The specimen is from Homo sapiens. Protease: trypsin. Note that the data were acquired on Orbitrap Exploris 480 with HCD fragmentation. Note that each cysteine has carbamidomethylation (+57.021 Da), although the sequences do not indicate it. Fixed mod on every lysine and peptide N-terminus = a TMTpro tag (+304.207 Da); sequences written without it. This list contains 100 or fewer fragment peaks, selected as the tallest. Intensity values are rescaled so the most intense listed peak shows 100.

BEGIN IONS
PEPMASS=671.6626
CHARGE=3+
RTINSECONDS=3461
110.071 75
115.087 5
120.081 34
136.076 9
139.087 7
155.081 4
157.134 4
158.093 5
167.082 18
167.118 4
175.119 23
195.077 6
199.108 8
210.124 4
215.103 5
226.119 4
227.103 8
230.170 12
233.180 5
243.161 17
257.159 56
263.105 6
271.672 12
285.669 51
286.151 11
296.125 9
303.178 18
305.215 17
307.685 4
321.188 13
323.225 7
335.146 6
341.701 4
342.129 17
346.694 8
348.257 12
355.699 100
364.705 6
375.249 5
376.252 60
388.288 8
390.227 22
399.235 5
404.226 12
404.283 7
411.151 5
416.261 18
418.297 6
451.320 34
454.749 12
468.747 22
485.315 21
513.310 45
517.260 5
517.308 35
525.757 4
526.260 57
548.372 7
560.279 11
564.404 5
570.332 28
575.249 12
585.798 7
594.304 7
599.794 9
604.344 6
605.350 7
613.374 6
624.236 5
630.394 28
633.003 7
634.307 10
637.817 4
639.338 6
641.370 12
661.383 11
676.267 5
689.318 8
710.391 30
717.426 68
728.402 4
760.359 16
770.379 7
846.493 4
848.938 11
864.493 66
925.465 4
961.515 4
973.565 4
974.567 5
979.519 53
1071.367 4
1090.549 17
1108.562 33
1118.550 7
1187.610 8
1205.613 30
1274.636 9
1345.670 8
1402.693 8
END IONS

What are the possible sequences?
AHGAS[Phospho]PEDFSLTLGAR
Estimated probability: 99%
Alternative assignments: none

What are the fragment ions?
imm(H) = 110.07; imm(F) = 120.08; y1-NH3 = 158.09; y1 = 175.12; internal PE-CO = 199.11; internal PE = 227.10; b2++ = 257.16; b3++ = 285.67; y3-NH3 = 286.15; y3 = 303.18; intact tag = 305.22; b4++ = 321.19; internal PED = 342.13; a1 = 348.26; b5-H3PO4++ = 355.70; b1 = 376.25; y4-NH3 = 399.24; b6-H3PO4++ = 404.23; y4 = 416.26; b7-H3PO4++ = 468.75; a2 = 485.32; b2 = 513.31; y5 = 517.31; b8-H3PO4++ = 526.26; b3 = 570.33; b8++ = 575.25; y11-H2O++ = 594.30; b9-H3PO4++ = 599.79; a4 = 613.37; y6 = 630.39; y12-H3PO4++ = 637.82; b4 = 641.37; internal PEDFSL = 689.32; b5-H3PO4 = 710.39; y7 = 717.43; y15-H3PO4++ = 770.38; y8 = 864.49; y9-H2O = 961.52; y9 = 979.52; y10-H2O = 1090.55; y10 = 1108.56; y11-H2O = 1187.61; y11 = 1205.61; y12-H3PO4 = 1274.64; y13-H3PO4 = 1345.67; y14-H3PO4 = 1402.69